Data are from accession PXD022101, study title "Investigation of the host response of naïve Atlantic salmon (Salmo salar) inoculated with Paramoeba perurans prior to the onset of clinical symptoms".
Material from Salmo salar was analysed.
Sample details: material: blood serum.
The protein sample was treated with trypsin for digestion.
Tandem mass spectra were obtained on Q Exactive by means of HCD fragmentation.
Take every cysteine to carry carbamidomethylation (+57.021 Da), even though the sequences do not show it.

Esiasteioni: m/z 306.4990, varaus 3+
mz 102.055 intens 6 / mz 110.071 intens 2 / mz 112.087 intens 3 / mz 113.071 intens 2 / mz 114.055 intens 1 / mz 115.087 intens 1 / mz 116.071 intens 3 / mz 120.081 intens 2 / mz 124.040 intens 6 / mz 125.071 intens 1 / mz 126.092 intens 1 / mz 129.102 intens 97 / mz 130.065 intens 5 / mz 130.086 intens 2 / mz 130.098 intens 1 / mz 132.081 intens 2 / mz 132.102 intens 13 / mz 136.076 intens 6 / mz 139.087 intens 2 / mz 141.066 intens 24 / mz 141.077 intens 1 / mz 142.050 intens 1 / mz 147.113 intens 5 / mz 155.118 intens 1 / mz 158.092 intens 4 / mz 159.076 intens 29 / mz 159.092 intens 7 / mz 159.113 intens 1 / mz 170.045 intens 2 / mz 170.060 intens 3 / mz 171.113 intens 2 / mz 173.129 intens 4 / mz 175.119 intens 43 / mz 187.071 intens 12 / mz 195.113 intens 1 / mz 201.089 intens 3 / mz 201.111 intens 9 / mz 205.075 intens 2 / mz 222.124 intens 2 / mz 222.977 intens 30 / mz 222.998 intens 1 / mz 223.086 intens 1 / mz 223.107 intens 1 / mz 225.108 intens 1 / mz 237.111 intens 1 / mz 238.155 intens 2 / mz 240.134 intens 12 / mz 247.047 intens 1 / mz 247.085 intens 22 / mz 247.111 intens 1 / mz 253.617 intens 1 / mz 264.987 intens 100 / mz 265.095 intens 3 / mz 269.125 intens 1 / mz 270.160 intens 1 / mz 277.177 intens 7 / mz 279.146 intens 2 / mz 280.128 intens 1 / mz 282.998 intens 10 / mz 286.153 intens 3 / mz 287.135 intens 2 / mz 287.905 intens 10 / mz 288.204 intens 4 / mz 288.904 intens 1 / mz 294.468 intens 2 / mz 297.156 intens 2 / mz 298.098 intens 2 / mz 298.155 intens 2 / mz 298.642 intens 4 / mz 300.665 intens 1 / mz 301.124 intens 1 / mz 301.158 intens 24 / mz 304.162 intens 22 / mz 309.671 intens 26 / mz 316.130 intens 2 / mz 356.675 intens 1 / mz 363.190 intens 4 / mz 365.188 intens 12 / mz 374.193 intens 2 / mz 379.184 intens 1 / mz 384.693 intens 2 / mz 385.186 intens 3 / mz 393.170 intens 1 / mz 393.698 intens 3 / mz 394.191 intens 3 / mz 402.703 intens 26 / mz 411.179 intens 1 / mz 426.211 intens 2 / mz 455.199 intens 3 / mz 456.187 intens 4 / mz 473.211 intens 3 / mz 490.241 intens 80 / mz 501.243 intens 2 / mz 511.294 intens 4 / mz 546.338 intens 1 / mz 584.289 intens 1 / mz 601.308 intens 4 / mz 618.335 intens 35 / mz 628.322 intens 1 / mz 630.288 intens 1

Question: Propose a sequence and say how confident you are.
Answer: {"IGEKWER": 0.99}

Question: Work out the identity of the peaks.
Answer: 102.055 (immonium E); 112.087 (immonium R-NH3); 158.092 (y1-NH3); 159.092 (immonium W); 171.113 (b2); 175.119 (y1); 237.111 (y3-NH3²⁺); 286.153 (y2-H2O); 287.135 (y2-NH3); 300.665 (y4-H2O²⁺); 301.158 (y4-NH3²⁺); 304.162 (y2); 309.671 (y4²⁺); 365.188 (y5-H2O²⁺); 374.193 (y5²⁺); 393.698 (y6-H2O²⁺); 394.191 (y6-NH3²⁺); 402.703 (y6²⁺); 473.211 (y3-NH3); 490.241 (y3); 501.243 (int GEKW); 601.308 (y4-NH3); 618.335 (y4)

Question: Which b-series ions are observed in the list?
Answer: b2.

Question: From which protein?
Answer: Fibronectin (LOC106593628, A0ABM3D587), residues 2377 to 2383 (shared; other genes: 2).

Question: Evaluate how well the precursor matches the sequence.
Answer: The deviation from the calculated m/z of 306.4995 is -1.6 ppm.

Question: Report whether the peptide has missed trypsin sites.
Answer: The enzyme failed to cut after K4, giving a count of 1.